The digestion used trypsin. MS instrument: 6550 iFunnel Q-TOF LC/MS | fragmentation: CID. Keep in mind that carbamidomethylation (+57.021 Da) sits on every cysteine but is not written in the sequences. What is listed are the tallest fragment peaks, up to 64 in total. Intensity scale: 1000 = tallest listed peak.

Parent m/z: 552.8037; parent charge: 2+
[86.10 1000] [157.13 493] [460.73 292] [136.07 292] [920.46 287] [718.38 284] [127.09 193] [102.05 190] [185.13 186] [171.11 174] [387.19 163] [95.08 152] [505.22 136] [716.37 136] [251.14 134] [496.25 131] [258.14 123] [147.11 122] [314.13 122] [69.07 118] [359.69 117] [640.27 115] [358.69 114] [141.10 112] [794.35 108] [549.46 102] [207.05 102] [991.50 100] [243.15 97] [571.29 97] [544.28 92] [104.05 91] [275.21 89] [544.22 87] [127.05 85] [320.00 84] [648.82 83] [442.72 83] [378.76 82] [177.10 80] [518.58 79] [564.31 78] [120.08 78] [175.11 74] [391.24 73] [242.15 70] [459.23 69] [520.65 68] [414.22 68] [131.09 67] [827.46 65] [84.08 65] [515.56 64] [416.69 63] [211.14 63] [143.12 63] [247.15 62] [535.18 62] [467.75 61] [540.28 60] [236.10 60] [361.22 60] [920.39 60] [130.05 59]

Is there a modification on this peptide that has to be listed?
No reportable modification.

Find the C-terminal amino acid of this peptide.
Lysine, i.e. K.

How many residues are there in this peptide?
The peptide has 10 residues.

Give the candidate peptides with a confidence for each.
* IAGFSTHLMK 0.90

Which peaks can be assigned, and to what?
86.10 -> imm. L/I | 157.13 -> a2 | 460.73 -> y8^2+ | 920.46 -> y8 | 185.13 -> b2 | 716.37 -> y6 | 496.25 -> y9^2+ | 147.11 -> y1 | 358.69 -> y6^2+ | 991.50 -> y9 | 544.28 -> precursor-NH3^2+ | 120.08 -> imm. F | 391.24 -> y3 | 242.15 -> b3 | 414.22 -> b8^2+ | 827.46 -> b8 | 84.08 -> imm. K-NH3

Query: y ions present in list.
y1, y3, y6, y8 and y9.

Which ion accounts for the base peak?
The annotation at m/z 86.10 is imm. L/I, which stands for the immonium ion of leucine or isoleucine.

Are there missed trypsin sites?
No site was missed.

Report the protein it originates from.
40S ribosomal protein S17-4 (L484_027227, W9S189, Morus notabilis), residues 50 to 59; number of other genes with the same peptide: 1.